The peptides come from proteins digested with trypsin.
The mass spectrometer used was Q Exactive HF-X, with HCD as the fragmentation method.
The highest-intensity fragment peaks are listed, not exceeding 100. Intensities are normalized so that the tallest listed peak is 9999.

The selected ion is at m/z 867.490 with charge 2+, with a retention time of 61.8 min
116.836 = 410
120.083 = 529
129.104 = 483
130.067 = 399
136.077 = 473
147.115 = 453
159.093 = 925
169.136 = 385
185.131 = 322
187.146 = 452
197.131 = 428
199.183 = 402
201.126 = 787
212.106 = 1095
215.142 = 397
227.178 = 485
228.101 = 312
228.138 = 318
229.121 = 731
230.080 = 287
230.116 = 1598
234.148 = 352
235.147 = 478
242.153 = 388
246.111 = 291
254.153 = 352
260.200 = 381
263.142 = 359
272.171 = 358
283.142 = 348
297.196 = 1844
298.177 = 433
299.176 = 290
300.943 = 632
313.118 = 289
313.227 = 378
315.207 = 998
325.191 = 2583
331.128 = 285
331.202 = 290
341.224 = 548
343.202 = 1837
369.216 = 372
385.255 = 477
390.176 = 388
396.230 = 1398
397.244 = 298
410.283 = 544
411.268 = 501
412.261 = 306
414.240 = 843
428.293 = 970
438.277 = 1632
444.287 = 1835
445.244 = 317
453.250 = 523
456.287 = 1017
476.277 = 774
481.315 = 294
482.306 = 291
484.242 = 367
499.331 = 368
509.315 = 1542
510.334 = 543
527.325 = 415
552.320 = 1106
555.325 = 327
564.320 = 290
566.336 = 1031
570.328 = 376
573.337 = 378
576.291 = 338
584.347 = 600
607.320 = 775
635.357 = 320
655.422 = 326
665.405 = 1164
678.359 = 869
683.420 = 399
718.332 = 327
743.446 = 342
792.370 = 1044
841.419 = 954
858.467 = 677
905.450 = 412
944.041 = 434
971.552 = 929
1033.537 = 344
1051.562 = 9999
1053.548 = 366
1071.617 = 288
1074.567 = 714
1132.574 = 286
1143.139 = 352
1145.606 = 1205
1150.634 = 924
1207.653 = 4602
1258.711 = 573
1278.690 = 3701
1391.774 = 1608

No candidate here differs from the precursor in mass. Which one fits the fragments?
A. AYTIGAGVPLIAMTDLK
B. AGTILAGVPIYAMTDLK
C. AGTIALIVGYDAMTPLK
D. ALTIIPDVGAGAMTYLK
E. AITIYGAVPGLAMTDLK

Answer B: AGTILAGVPIYAMTDLK. b and y ions matched in the spectrum: 6 for A, 18 for B, 10 for C, 3 for D and 7 for E.

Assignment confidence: 0.99
Peak assignments: y(1)-18 = 129.104 | immonium Y = 136.077 | y(1) = 147.115 | internal VP-28 = 169.136 | internal LA = 185.131 | internal TI-28 = 187.146 | internal VP = 197.131 | internal IL-28 = 199.183 | internal DL-28 = 201.126 | b(3)-18 = 212.106 | internal TI = 215.142 | internal IL = 227.178 | internal AGV = 228.138 | internal DL = 229.121 | b(3) = 230.116 | internal LAG = 242.153 | internal GVP = 254.153 | y(2) = 260.200 | a(4) = 315.207 | b(4)-18 = 325.191 | internal LAGV = 341.224 | b(4) = 343.202 | a(5) = 428.293 | b(5)-18 = 438.277 | b(5) = 456.287 | y(4) = 476.277 | a(6) = 499.331 | b(6)-18 = 509.315 | b(6) = 527.325 | b(7)-18 = 566.336 | internal PIYAM = 576.291 | b(7) = 584.347 | y(5) = 607.320 | a(8) = 655.422 | b(8)-18 = 665.405 | y(6) = 678.359 | b(8) = 683.420 | y(7) = 841.419 | y(9) = 1051.562 | y(10) = 1150.634 | y(11) = 1207.653 | b(13) = 1258.711 | y(12) = 1278.690 | y(13) = 1391.774